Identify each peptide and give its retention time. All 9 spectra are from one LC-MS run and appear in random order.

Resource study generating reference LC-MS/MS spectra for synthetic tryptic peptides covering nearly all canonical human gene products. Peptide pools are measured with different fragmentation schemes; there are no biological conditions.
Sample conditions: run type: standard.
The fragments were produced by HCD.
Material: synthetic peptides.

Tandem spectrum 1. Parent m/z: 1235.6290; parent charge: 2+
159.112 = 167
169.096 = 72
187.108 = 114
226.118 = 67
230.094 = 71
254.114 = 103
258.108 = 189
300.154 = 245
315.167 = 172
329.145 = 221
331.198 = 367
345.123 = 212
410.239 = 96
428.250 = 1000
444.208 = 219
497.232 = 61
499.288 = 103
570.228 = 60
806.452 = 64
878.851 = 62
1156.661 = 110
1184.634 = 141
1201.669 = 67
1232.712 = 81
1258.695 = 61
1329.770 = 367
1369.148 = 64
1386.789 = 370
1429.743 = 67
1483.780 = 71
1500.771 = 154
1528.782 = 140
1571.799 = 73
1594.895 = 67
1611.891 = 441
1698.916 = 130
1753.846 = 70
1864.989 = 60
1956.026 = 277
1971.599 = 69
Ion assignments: 331.198 y3 +PSK; 428.250 y4 +P; 499.288 y5 +A; 1232.712 y12; 1329.770 y13 +P; 1386.789 y14 +G; 1611.891 y16 +PQ; 806.452 y16^2+; 1698.916 y17 +S; 1956.026 y19 +PC(+57.02); 187.108 b2 +SV; 315.167 b3 +Q; 444.208 b4 +E; 410.239 y4-18; 169.096 b2-18; 497.232 b5-18; 159.112 a2; 226.118 int(PQ); 258.108 int(QE); 329.145 int(QEA); 345.123 int(PC(+57.02)S)
Matches:
1) SVQEAPC(+57.02)SPQGPPAQRPALAPPSK, secure
RT (min): 26.7

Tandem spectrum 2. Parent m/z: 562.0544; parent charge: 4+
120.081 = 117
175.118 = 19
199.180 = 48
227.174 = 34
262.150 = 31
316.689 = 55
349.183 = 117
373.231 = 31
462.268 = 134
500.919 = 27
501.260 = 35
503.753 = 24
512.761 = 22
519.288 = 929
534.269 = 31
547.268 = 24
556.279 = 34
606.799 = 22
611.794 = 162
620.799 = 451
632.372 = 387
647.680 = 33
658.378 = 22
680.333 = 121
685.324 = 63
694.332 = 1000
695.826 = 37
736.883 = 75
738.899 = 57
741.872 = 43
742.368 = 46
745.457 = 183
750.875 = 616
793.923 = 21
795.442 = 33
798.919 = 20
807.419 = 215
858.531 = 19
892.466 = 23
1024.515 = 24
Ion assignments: 175.118 y1 +R; 262.150 y2 +S; 349.183 y3 +S; 462.268 y4 +L; 519.288 y5 +G; 632.372 y6 +L; 316.689 y6^2+; 745.457 y7 +L; 373.231 y7^2+; 858.531 y8 +I; 1024.515 b9; 512.761 b9^2+; 556.279 b10^2+ +S; 620.799 b11^2+ +E; 694.332 b12^2+ +F; 750.875 b13^2+ +I; 500.919 b13^3+; 807.419 b14^2+ +L; 892.466 b16^2+ +LG; 738.899 y14-18^2+; 503.753 b9-18^2+; 547.268 b10-18^2+; 611.794 b11-18^2+; 685.324 b12-18^2+; 741.872 b13-18^2+; 742.368 b13-17^2+; 199.180 int(IL-28); 227.174 int(IL); 120.081 imm(F)
Matches:
1) ERINHTSSVSEFILLGLSSR, secure
RT (min): 48.1

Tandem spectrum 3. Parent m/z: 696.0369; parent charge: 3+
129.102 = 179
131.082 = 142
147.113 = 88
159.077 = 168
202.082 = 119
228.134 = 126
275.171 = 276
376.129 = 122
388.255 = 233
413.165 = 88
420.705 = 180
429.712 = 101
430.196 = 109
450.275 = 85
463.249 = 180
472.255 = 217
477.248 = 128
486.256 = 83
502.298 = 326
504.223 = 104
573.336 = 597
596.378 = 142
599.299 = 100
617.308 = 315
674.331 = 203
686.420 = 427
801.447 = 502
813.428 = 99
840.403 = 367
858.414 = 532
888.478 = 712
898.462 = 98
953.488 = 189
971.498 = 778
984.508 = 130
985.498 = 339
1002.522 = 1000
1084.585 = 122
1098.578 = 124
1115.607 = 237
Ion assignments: 147.113 y1 +K; 275.171 y3 +GA; 388.255 y4 +L; 502.298 y5 +N; 573.336 y6 +A; 686.420 y7 +L; 801.447 y8 +D; 888.478 y9 +S; 1002.522 y10 +N; 1115.607 y11 +L; 159.077 b2 +AS; 376.129 b4 +GC(+57.02); 504.223 b5 +K; 617.308 b6 +I; 674.331 b7 +G; 858.414 b9 +PS; 429.712 b9^2+; 971.498 b10 +I; 486.256 b10^2+; 1084.585 b11 +L; 129.102 y1-18; 984.508 y10-18; 985.498 y10-17; 1098.578 y11-17; 599.299 b6-18; 840.403 b9-18; 420.705 b9-18^2+; 953.488 b10-18; 477.248 b10-18^2+; 131.082 a2; 202.082 int(NS); 228.134 int(LN); 430.196 int(LNSD)
Matches:
1) ASGC(+57.02)KIGPSILNSDLANLGAK, secure
RT (min): 42.8

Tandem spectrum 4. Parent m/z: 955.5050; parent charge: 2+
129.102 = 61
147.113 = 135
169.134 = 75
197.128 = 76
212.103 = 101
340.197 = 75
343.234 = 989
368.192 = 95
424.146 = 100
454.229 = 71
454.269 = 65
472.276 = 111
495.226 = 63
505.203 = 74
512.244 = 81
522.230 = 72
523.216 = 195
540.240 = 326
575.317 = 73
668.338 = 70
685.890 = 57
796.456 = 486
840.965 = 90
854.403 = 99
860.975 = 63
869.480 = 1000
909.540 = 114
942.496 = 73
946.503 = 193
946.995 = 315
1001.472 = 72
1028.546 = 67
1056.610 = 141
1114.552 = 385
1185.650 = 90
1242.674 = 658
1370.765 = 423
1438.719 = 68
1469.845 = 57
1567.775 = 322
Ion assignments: 147.113 y1 +K; 343.234 y3 +PV; 472.276 y4 +E; 796.456 y7 +PNL; 909.540 y8 +L; 1056.610 y9 +F; 1185.650 y10 +E; 1242.674 y11 +G; 1370.765 y12 +K; 685.890 y12^2+; 1469.845 y13 +V; 840.965 y15^2+ +PN; 869.480 y16^2+ +G; 540.240 b6; 668.338 b7 +K; 854.403 b9 +GE; 1001.472 b10 +F; 1114.552 b11 +L; 1567.775 b15; 129.102 y1-18; 454.269 y4-18; 860.975 y16-17^2+; 424.146 b5-17; 522.230 b6-18; 523.216 b6-17; 512.244 a6; 946.503 parent-18^2+; 946.995 parent-17^2+; 169.134 int(PV-28); 197.128 int(PV); 212.103 int(PN); 368.192 int(GPNV); 454.229 int(PNLE)
Matches:
1) GDGPNVKGEFLPNLEPVK, secure
RT (min): 40.3

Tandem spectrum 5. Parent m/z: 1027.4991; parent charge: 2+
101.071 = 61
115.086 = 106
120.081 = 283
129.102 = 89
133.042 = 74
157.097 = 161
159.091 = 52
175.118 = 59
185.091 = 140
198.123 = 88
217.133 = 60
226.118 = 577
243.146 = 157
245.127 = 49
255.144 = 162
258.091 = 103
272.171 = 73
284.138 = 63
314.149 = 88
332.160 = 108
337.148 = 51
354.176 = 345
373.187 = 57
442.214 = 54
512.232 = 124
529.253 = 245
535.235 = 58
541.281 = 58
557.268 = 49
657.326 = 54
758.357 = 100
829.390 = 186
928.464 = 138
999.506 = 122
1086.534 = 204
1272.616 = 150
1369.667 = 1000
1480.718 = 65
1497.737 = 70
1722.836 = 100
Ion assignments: 175.118 y1 +R; 272.171 y2 +P; 529.253 y4 +PC(+57.02); 758.357 y6 +TQ; 829.390 y7 +A; 928.464 y8 +V; 999.506 y9 +A; 1086.534 y10 +S; 1272.616 y11 +W; 1369.667 y12 +P; 1497.737 y13 +Q; 1722.836 y15 +PQ; 185.091 b2 +SP; 332.160 b3 +F; 557.268 b5 +PQ; 255.144 y2-17; 512.232 y4-17; 314.149 b3-18; 157.097 a2; 198.123 int(PQ-28); 217.133 int(PF-28); 226.118 int(PQ); 245.127 int(PF); 258.091 int(PC(+57.02)); 284.138 int(PW); 354.176 int(PQQ); 373.187 int(FPQ); 101.071 imm(Q); 120.081 imm(F); 133.042 imm(C(cam)); 159.091 imm(W)
Matches:
1) SPFPQQPWSAVATQPC(+57.02)PR, secure
RT (min): 41.0

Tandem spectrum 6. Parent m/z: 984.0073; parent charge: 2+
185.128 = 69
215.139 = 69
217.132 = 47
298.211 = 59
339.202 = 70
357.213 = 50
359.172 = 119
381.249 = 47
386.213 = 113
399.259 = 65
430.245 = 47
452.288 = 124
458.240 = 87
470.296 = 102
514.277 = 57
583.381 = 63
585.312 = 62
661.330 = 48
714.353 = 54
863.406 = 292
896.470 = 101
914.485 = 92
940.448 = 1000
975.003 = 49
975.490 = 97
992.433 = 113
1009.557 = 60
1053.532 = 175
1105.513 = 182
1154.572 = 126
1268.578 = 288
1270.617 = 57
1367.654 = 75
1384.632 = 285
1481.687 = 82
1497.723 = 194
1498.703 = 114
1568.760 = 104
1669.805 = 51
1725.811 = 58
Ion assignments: 386.213 y4; 514.277 y5 +Q; 585.312 y6 +A; 714.353 y7 +E; 940.448 y9 +PE; 1053.532 y10 +L; 1154.572 y11 +T; 1384.632 y13 +DD; 1497.723 y14 +L; 1568.760 y15 +A; 1669.805 y16 +T; 185.128 b2 +AL; 298.211 b3 +L; 399.259 b4 +T; 470.296 b5 +A; 583.381 b6 +L; 914.485 b9 +DDT; 381.249 b4-18; 452.288 b5-18; 896.470 b9-18; 1009.557 b10-18; 975.003 parent-18^2+; 975.490 parent-17^2+; 215.139 int(LT)
Matches:
1) ALLTALDDTLPEEAQGPGR, secure
RT (min): 49.2

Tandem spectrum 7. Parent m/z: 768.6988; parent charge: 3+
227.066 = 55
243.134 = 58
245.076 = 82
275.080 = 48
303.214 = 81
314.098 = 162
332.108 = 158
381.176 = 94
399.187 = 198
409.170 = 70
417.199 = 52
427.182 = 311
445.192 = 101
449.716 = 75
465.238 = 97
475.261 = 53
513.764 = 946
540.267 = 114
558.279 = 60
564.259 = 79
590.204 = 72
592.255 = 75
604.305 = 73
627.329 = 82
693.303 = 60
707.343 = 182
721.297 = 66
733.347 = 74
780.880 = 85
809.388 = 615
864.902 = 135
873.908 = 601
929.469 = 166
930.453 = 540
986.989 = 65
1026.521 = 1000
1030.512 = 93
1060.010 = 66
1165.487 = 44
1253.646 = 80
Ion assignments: 303.214 y2 +RK; 475.261 y4 +GD; 604.305 y5 +E; 733.347 y6 +E; 929.469 y8 +PV; 465.238 y8^2+; 1026.521 y9 +P; 513.764 y9^2+; 1253.646 y12 +GGL; 627.329 y12^2+; 707.343 y13^2+ +C(+57.02); 780.880 y14^2+ +F; 809.388 y15^2+ +G; 873.908 y16^2+ +E; 930.453 y17^2+ +L; 986.989 y18^2+ +L; 1030.512 y19^2+ +S; 245.076 b2 +ED; 332.108 b3 +S; 445.192 b4 +L; 558.279 b5 +L; 1165.487 b11; 864.902 y16-18^2+; 227.066 b2-18; 314.098 b3-18; 427.182 b4-18; 540.267 b5-18; 417.199 a4; 243.134 int(LE); 275.080 int(C(+57.02)GG)
Matches:
1) EDSLLEGFC(+57.02)GGLPPVEEGDRK, secure
RT (min): 45.2

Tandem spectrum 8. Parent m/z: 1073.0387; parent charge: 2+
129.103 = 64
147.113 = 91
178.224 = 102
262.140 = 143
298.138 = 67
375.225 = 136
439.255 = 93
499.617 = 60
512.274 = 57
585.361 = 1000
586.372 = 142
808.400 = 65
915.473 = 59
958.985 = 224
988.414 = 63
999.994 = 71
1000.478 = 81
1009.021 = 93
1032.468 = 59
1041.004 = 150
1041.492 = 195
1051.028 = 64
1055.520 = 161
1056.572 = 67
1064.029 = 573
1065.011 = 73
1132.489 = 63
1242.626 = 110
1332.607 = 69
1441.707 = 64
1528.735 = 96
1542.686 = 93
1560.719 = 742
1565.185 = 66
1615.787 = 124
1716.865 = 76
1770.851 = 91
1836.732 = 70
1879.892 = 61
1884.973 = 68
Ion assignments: 147.113 y1 +K; 262.140 y2 +D; 375.225 y3 +L; 585.361 y5 +PL; 1056.572 y9; 1242.626 y11 +GE; 1441.707 y13 +AQ; 1528.735 y14 +S; 1615.787 y15 +S; 808.400 y15^2+; 1716.865 y16 +T; 915.473 y17^2+ +L; 958.985 y18^2+ +S; 1560.719 b15; 1770.851 b17 +PL; 999.994 b19^2+ +LD; 129.103 y1-18; 298.138 b3-18; 512.274 b5-18; 1542.686 b15-18; 1064.029 parent-18^2+; 439.255 int(DPLL)
Matches:
1) EVSLTSSAQGEAREDPLLDK, secure
RT (min): 34.6

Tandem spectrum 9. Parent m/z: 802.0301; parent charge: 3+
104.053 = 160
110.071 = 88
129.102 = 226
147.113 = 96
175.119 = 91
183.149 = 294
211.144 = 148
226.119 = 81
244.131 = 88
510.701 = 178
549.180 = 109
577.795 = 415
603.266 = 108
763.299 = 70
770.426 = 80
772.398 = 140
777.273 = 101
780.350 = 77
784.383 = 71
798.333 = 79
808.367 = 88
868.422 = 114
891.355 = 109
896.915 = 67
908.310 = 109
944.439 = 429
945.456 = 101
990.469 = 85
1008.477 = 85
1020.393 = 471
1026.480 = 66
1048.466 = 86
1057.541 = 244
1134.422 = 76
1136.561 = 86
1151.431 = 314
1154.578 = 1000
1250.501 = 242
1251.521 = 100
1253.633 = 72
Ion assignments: 147.113 y1 +K; 772.398 y7; 944.439 y9 +GD; 1057.541 y10 +L; 1154.578 y11 +P; 577.795 y11^2+; 1253.633 y12 +V; 244.131 b2 +KD; 603.266 b5 +PMM; 763.299 b6 +C(+57.02); 891.355 b7 +Q; 1020.393 b8 +E; 510.701 b8^2+; 1151.431 b9 +M; 1250.501 b10 +V; 129.102 y1-18; 1136.561 y11-18; 226.119 b2-18; 1134.422 b9-17; 183.149 int(PL-28); 211.144 int(PL); 549.180 int(MC(+57.02)QE); 777.273 int(PMMC(+57.02)QE); 104.053 imm(M); 110.071 imm(H)
Matches:
1) KDPMMC(+57.02)QEMVPLGDSNSHSLK, secure
RT (min): 33.3